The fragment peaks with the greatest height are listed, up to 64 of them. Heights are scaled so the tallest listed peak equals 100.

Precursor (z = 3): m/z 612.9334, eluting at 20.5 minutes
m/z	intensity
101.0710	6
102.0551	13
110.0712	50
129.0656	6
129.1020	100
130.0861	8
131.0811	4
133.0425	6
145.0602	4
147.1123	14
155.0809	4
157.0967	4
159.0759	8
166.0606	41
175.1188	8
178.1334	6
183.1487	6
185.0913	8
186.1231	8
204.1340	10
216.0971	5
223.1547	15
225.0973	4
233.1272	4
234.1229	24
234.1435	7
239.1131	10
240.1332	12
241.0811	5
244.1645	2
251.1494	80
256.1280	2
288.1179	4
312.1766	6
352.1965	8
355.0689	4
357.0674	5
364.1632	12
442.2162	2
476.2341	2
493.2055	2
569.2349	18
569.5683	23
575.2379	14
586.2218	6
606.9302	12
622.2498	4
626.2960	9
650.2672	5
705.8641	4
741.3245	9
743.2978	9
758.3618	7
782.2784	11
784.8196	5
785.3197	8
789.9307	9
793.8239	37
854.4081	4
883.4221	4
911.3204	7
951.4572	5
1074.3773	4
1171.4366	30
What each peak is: 147.1123 y1 +K, 204.1340 y2 +G, 364.1632 y3 +C[Carbamidomethyl], 493.2055 y4 +E, 622.2498 y5 +E, 782.2784 y6 +C[Carbamidomethyl], 911.3204 y7 +E, 1074.3773 y8 +Y, 1171.4366 y9 +P, 586.2218 y9++, 650.2672 y10++ +K, 743.2978 y12++ +GE, 793.8239 y13++ +T, 575.2379 y14+++ +H, 251.1494 b2 +IH, 352.1965 b3 +T, 129.1020 y1-H2O, 130.0861 y1-NH3, 186.1231 y2-H2O, 784.8196 y13-H2O++, 223.1547 a2, 606.9302 precursor-H2O+++, 131.0811 internal TG-CO, 159.0759 internal TG, 239.1131 internal HT, 288.1179 internal TGE, 102.0551 immonium E, 110.0712 immonium H, 133.0425 immonium C(cam), 785.3197 y13-H2O++ isotope
Ranking:
- IHTGEKPYEC[Carbamidomethyl]EEC[Carbamidomethyl]GK - 0.99
Modified residues: carbamidomethylation on C10 and carbamidomethylation on C13
Molecular formula: C76H117N21O28S2
Monoisotopic mass: 1835.7818 Da
Mass error: -1.9 ppm
Explained intensity: 65%
Backbone bonds with an ion: 13 of 14
Neutral mass: 1835.778 Da

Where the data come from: The sample comes from Homo sapiens. The sample: method: strong cation exchange fractionation; extract: strong cation exchange peptide fraction; fraction: SCX fraction 5. Proteins were digested with trypsin. Fragment ions were generated by HCD.